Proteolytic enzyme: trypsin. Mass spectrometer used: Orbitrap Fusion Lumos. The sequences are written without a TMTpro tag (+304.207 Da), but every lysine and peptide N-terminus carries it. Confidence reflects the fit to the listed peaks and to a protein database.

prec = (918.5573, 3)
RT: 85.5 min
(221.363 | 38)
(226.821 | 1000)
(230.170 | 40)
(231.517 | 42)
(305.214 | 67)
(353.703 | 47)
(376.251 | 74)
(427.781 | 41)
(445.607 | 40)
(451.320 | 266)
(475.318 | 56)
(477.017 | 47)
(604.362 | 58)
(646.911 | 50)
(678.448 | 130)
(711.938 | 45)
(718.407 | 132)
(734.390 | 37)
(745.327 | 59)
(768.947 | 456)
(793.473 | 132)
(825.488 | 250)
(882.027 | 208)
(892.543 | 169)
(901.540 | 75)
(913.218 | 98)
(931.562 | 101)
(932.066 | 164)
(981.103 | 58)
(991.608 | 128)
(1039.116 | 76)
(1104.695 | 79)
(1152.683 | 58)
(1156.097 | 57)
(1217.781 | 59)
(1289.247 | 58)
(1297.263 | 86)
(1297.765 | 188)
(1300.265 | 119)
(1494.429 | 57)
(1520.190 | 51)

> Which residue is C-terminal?
K (lysine).

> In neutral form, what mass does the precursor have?
It is 2752.650 Da, since (m/z − 1.00728) × 3 gives that value.

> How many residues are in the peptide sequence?
17 residues in total.

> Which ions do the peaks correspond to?
  768.947 b9^2
  451.320 y1
  825.488 b10^2
  882.027 b11^2
  892.543 y5
  932.066 b12^2 M+1
  718.407 b4
  793.473 y4
  678.448 y3
  991.608 y6
  931.562 b12^2
  1104.695 y7
  376.251 b1
  305.214 tag ion
  1217.781 y8
  981.103 b13^2
  604.362 b6^2

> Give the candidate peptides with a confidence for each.
1) ALNDKGITDILVVDNLK (99%)